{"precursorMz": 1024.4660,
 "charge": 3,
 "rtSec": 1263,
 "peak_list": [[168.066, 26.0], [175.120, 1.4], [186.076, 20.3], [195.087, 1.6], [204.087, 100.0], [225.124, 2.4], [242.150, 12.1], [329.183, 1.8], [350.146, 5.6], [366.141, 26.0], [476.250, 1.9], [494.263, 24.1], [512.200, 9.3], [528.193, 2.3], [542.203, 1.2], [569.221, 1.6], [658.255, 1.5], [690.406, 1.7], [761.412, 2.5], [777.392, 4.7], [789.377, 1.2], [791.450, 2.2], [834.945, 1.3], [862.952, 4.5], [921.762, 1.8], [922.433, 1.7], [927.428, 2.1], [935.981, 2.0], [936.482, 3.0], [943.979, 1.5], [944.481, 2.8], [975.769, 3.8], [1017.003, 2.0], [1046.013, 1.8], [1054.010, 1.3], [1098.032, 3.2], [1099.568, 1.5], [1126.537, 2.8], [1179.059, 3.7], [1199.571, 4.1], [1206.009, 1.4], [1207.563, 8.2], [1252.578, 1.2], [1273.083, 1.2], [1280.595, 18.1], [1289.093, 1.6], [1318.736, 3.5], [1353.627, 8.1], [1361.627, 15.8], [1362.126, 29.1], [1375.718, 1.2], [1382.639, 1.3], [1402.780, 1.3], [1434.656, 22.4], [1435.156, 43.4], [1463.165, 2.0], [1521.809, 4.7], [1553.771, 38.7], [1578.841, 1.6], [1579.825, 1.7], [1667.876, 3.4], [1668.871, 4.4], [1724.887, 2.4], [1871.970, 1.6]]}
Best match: KWNVTSLETLK carrying about 1753 Da of N-glycan of unsettled composition
Confidence: fairly confident, 90%
Competing matches: none
Observed mass: 3070.376 Da
Fragment assignments: 690.406 [y6] | 791.450 [y7] | 494.263 [y9-NH3++] | 168.066 [ox HexNAc-2H2O] | 186.076 [ox HexNAc-H2O] | 204.087 [ox HexNAc] | 366.141 [ox HexHexNAc] | 512.200 [ox HexHexNAcFuc] | 528.193 [ox Hex2HexNAc] | 761.412 [Y1++] | 862.952 [Y2++] | 935.981 [Y2+Fuc++] | 943.979 [Y3++] | 1318.736 [Y0] | 1521.809 [Y1] | 1667.876 [Y1+Fuc] | 1724.887 [Y2] | 936.482 [Y2+Fuc++ iso1] | 944.481 [Y3++ iso1] | 1668.871 [Y1+Fuc iso1]

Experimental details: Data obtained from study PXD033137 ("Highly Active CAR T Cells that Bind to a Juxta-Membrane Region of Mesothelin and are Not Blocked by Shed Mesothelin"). Sample origin: Homo sapiens. Sample details: extract: anti-MSLN affinity-purified shed MSLN, trypsin digest; fraction: fraction 2. Digestion: trypsin. The experiment used Orbitrap Fusion as its mass spectrometer.